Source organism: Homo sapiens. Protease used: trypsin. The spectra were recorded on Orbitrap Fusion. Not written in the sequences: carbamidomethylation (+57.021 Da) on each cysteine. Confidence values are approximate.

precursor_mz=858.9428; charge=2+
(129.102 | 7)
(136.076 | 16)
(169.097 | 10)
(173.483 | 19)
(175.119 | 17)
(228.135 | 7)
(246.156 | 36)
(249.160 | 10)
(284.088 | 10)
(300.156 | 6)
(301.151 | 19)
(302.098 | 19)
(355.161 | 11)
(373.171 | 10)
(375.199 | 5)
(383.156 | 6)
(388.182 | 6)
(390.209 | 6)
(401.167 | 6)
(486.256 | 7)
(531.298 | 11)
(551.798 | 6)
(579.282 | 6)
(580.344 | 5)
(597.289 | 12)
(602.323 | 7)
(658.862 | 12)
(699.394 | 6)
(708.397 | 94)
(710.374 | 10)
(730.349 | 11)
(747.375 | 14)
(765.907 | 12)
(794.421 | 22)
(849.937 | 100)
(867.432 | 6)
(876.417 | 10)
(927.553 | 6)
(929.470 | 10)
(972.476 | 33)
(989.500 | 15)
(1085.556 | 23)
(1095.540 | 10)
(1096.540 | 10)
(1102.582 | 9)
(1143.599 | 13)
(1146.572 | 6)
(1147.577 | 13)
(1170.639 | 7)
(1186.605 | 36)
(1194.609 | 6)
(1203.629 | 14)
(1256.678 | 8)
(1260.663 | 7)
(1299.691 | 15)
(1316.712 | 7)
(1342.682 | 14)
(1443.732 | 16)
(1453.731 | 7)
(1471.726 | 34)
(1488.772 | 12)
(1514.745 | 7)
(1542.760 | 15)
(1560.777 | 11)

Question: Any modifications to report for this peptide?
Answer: No modifications to list.

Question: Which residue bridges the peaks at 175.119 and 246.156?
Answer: A gap of 71.037 fits alanine (A), residue mass 71.037.

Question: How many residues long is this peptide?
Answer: Number of residues: 15.

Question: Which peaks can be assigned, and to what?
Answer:
* 175.119 = y1
* 246.156 = y2
* 284.088 = b3-H2O
* 302.098 = b3
* 373.171 = a4
* 375.199 = y3
* 383.156 = b4-H2O
* 401.167 = b4
* 531.298 = y4
* 551.798 = y9^2
* 597.289 = b6-H2O
* 602.323 = y10^2
* 658.862 = y11^2
* 699.394 = y12-H2O^2
* 708.397 = y12^2
* 710.374 = b7-H2O
* 730.349 = y6-NH3
* 747.375 = y6
* 765.907 = y13^2
* 794.421 = y14^2
* 849.937 = p-H2O^2
* 876.417 = y7
* 972.476 = y8-NH3
* 989.500 = y8
* 1085.556 = y9-NH3
* 1102.582 = y9
* 1203.629 = y10
* 1299.691 = y11-NH3
* 1316.712 = y11
* 1342.682 = b12
* 1443.732 = a13
* 1453.731 = b13-H2O
* 1471.726 = b13
* 1542.760 = b14

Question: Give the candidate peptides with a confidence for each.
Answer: EGDVLTLLESEREAR (99%)

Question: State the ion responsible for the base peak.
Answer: Peak at m/z 849.937, assigned p-H2O^2: the whole peptide after loss of water.

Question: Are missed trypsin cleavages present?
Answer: Missed cleavage count: 1; located after R12.

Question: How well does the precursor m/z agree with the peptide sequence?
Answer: m/z calculated: 858.9418. Resulting error: +1.2 ppm.

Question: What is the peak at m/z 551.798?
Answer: At m/z 551.798: y9^2, corresponding to the last 9 residues (LLESEREAR), charge 2+.